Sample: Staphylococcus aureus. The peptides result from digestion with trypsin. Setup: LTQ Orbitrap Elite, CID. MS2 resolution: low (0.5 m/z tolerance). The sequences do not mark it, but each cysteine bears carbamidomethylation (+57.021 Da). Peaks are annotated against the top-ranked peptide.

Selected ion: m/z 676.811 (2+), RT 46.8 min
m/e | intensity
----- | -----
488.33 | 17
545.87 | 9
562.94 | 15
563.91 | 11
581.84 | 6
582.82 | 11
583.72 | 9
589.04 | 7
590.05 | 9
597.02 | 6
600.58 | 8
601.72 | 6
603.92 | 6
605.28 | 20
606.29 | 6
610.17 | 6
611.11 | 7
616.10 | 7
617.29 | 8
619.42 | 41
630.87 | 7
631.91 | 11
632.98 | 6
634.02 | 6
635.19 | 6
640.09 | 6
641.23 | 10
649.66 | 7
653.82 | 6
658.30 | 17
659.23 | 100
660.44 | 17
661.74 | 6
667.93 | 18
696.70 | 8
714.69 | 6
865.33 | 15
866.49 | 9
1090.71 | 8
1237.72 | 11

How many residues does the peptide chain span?
It contains 11 residues.

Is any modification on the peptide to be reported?
No modification to report.

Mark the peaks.
488.33 → y4
590.05 → b5
865.33 → b7
1090.71 → b9
545.87 → b9(2+)
619.42 → y10(2+) or b10(2+)
1237.72 → y10 or b10
667.93 → parent-H2O(2+)
866.49 → b7 M+1

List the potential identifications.
DPDFDQFPKFP (confident, 99%)

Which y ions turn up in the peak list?
y4.

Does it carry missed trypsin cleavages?
The missed-cleavage count is 1, with no cut after K9.

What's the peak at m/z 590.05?
Assignment for m/z 590.05: b5, i.e. the first 5 residues (DPDFD), charge 1+.

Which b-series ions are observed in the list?
b5, b7 and b9.